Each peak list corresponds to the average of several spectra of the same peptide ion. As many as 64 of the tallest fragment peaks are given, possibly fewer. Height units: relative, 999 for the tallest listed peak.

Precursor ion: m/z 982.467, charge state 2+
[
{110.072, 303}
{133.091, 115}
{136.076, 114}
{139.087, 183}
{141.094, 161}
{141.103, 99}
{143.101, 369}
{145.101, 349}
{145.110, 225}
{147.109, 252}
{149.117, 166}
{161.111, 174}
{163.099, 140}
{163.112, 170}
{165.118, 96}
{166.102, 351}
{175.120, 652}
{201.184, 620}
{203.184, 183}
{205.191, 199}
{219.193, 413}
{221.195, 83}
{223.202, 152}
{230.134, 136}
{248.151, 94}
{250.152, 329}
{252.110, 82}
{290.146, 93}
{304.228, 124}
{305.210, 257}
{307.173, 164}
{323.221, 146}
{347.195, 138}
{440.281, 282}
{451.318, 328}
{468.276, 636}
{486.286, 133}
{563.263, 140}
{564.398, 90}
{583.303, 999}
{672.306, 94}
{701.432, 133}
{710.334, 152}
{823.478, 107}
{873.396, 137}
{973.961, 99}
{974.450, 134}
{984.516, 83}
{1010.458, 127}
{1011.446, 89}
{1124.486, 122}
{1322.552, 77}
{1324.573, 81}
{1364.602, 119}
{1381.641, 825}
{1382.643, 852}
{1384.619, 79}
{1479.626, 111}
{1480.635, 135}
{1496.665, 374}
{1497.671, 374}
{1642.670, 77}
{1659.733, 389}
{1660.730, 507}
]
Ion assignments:
- 110.072: immonium H
- 136.076: immonium Y
- 175.120: y1+
- 290.146: y2+
- 305.210: intact tag
- 440.281: a1+
- 468.276: b1+
- 563.263: y4+
- 583.303: b2+
- 710.334: y5+
- 873.396: y6+
- 973.961: precursor-NH3++
- 974.450: precursor-NH3++ iso1
- 1010.458: y7+
- 1011.446: y7+ iso1
- 1124.486: y8+
- 1364.602: y11-NH3+
- 1381.641: y11+
- 1382.643: y11+ iso1
- 1479.626: y12-NH3+
- 1480.635: y12-NH3+ iso1
- 1496.665: y12+
- 1497.671: y12+ iso1
Assignment: (itraq8)-YN(deam)GTVNHYFLC(cam)DR
Match confidence: 0.99
PTMs: an iTRAQ 8-plex tag on the N-terminus, deamidation on N2 and carbamidomethylation on C11
Elemental formula: C80[13C]7H126N23[15N]O26S
Theoretical neutral mass: 1962.9201 Da
Explained intensity: 47%
Backbone bonds with an ion: 9 of 12
Species: Escherichia coli

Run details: The sample analysed here came from Escherichia coli. How were the ions fragmented? By HCD.